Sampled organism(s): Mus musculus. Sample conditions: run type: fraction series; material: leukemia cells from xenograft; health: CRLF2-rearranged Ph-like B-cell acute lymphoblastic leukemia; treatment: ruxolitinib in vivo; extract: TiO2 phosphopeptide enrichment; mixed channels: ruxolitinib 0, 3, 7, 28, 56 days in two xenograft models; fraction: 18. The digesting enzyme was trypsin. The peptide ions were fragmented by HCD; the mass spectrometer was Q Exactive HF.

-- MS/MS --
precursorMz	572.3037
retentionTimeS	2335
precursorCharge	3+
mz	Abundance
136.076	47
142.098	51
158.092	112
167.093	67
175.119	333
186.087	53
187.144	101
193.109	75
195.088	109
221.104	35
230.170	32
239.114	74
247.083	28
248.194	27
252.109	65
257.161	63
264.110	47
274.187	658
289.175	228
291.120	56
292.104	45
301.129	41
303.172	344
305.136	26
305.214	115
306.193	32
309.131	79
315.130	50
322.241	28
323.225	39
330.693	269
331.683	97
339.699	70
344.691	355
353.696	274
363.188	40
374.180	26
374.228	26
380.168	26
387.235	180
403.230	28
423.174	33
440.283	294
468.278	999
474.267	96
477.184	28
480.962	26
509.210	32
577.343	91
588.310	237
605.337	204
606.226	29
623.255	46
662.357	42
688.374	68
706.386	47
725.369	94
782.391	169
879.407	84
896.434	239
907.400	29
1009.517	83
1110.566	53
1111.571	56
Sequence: [+304.2071]-YHTINGHNAEVR (0.99)
Molecular formula: C68[13C]7H116N22[15N]2O22
Monoisotopic mass: 1713.8872 Da
Precursor error: +1.2 ppm
From protein: Heterogeneous nuclear ribonucleoproteins A2/B1 (Hnrnpa2b1, O88569)
Taxon: Mus musculus
Neutral mass: 1713.889 Da
Annotated peaks: 136.076 is imm Y, 158.092 is y1-NH3, 167.093 is internal GH-CO, 175.119 is y1, 186.087 is internal NA, 195.088 is internal GH, 221.104 is internal HT-H2O, 239.114 is internal HT, 252.109 is internal HN, 257.161 is y2-NH3, 274.187 is y2, 303.172 is b2^2+, 305.214 is whole tag, 309.131 is internal NGH, 315.130 is internal NAE, 344.691 is b3-H2O^2+, 353.696 is b3^2+, 363.188 is y6^2+, 380.168 is internal GHNA, 403.230 is y3, 423.174 is internal NGHN, 440.283 is a1, 468.278 is b1, 474.267 is y4, 577.343 is a2, 588.310 is y5, 605.337 is b2, 688.374 is b3-H2O, 706.386 is b3, 725.369 is y6, 782.391 is y7, 879.407 is y8-NH3, 896.434 is y8, 1009.517 is y9, 1110.566 is y10, 1111.571 is y10 M+1